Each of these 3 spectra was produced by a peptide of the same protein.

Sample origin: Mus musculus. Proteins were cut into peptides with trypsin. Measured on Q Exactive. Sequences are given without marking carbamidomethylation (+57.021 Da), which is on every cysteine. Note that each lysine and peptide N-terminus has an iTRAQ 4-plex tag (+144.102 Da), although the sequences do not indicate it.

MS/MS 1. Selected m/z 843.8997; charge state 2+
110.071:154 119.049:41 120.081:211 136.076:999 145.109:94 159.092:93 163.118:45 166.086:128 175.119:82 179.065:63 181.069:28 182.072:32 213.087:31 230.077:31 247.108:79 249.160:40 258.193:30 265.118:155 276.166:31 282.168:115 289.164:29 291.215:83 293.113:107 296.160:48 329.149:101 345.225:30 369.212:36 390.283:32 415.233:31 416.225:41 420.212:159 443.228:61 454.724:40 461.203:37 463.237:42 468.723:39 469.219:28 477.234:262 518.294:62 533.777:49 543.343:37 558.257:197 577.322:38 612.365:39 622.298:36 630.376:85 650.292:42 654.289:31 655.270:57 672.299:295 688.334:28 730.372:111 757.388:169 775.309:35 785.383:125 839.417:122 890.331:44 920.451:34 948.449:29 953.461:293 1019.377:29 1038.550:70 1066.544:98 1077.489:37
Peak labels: 166.086 [y1+ +F], 329.149 [y2+ +Y], 282.168 [b1+ +H], 577.322 [b4+ +PPT], 839.417 [b6+ +FD], 420.212 [b6++], 953.461 [b7+ +N], 477.234 [b7++], 1066.544 [b8+ +L], 533.777 [b8++], 468.723 [b7-NH3++], 1038.550 [a8+], 230.077 [internal DN], 265.118 [internal YE-CO], 293.113 [internal YE], 296.160 [internal PPT], 443.228 [internal PPTF], 461.203 [internal PTFD], 558.257 [internal PPTFD], 672.299 [internal PPTFDN], 688.334 [internal PTFDNL], 110.071 [imm. H], 120.081 [imm. F], 136.076 [imm. Y], 145.109 [tag ion]
Peptide candidates:
1) HPPTFDNLYEYF [near certain]

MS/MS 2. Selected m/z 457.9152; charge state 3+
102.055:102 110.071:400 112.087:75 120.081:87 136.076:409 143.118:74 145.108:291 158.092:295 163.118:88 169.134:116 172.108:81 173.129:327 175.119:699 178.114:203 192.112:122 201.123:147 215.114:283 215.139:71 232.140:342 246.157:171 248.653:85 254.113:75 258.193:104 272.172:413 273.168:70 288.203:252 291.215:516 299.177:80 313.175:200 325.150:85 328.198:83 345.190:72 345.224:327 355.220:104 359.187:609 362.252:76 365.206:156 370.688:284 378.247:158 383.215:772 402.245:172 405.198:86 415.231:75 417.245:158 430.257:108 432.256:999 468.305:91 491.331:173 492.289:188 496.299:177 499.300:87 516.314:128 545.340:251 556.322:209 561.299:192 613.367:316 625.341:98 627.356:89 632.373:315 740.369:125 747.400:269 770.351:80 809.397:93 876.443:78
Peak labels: 175.119 [y1+ +R], 232.140 [y2+ +G], 345.224 [y3+ +L], 432.256 [y4+ +S], 545.340 [y5+ +L], 632.373 [y6+ +S], 747.400 [y7+ +D], 876.443 [y8+ +E], 246.157 [b1+ +T], 383.215 [b2+ +H], 192.112 [b2++], 496.299 [b3+ +L], 248.653 [b3++], 625.341 [b4+ +E], 313.175 [b4++], 740.369 [b5+ +D], 370.688 [b5++], 158.092 [y1-NH3+], 215.114 [y2-NH3+], 328.198 [y3-NH3+], 415.231 [y4-NH3+], 365.206 [b2-H2O+], 809.397 [b6-H2O+], 405.198 [b6-H2O++], 355.220 [a2+], 468.305 [a3+], 173.129 [internal SL-CO], 201.123 [internal SL], 102.055 [imm. E], 110.071 [imm. H], 112.087 [imm. R-NH3], 145.108 [tag ion]
Peptide candidates:
1) THLEDSLSLGR [near certain]

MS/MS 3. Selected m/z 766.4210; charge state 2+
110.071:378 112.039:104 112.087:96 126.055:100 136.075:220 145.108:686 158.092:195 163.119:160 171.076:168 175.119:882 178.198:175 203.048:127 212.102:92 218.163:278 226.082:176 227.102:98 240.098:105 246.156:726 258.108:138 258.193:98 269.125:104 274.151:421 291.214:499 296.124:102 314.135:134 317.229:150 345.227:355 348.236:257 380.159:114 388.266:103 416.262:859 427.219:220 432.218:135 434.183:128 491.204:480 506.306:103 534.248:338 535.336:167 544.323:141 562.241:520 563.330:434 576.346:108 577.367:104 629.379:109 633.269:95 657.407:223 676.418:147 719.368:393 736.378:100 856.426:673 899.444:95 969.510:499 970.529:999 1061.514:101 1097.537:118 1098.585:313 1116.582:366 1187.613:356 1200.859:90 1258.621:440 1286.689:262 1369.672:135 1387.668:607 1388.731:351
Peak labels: 175.119 [y1+ +R], 432.218 [y3+ +QE], 719.368 [y6+ +STV], 856.426 [y7+ +H], 969.510 [y8+ +L], 1116.582 [y9+ +F], 1187.613 [y10+ +A], 1286.689 [y11+ +V], 246.156 [b1+ +T], 345.227 [b2+ +V], 416.262 [b3+ +A], 563.330 [b4+ +F], 676.418 [b5+ +L], 158.092 [y1-NH3+], 218.163 [a1+], 317.229 [a2+], 388.266 [a3+], 535.336 [a4+], 240.098 [internal QE-H2O], 258.108 [internal QE], 110.071 [imm. H], 112.087 [imm. R-NH3], 145.108 [tag ion]
Peptide candidates:
1) TVAFLHSTVQER [near certain]

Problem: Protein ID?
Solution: Dynein axonemal heavy chain 8 (Dnah8, Q91XQ0).